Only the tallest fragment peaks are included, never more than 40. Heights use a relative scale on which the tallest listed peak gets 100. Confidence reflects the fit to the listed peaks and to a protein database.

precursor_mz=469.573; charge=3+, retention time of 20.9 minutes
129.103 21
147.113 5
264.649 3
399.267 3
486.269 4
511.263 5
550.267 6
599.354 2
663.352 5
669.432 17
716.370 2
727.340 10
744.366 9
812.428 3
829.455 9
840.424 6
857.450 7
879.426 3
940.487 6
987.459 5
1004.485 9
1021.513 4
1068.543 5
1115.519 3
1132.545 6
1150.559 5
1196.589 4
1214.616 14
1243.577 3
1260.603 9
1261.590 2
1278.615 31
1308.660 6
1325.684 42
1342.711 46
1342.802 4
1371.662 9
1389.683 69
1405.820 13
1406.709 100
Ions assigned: 147.113 is y1 | 550.267 is y4 | 663.352 is y5 | 879.426 is y7 | 1150.559 is y9 | 1278.615 is y10 | 264.649 is b4++ | 744.366 is b6 | 857.450 is b7 | 1004.485 is b8 | 1132.545 is b9 | 1260.603 is b10 | 129.103 is y1-H2O | 486.269 is y4-CH4SO | 599.354 is y5-CH4SO | 1214.616 is y10-CH4SO | 1261.590 is y10-NH3 | 511.263 is b4-NH3 | 727.340 is b6-NH3 | 840.424 is b7-NH3 | 940.487 is b8-CH4SO | 987.459 is b8-NH3 | 1068.543 is b9-CH4SO | 1115.519 is b9-NH3 | 1243.577 is b10-NH3 | 716.370 is a6 | 829.455 is a7 | 1406.709 is parent
Shortlist:
1) KQRDSEIM[Oxidation]QQK | secure, 99%
Modifications: oxidation on M8 | Bond coverage: 8 of 10 | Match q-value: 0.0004 | From protein: Small EDRK-rich factor 2 (SERF2, P84101) | Location: 37-47 | Organism: Homo sapiens

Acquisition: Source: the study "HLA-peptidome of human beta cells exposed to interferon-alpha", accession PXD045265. Origin (species): Homo sapiens. Immunopeptidomics of the human ECN90 beta-cell line, resting or exposed to interferon-alpha, to see how the cytokine changes the HLA class I peptide repertoire. Only interferon-alpha-treated runs are present in this subset, with biological replicates split into odd and even HPLC fractions. Was there a digestion step? No, the peptides were measured without protease treatment. The instrument in this experiment was Q Exactive HF.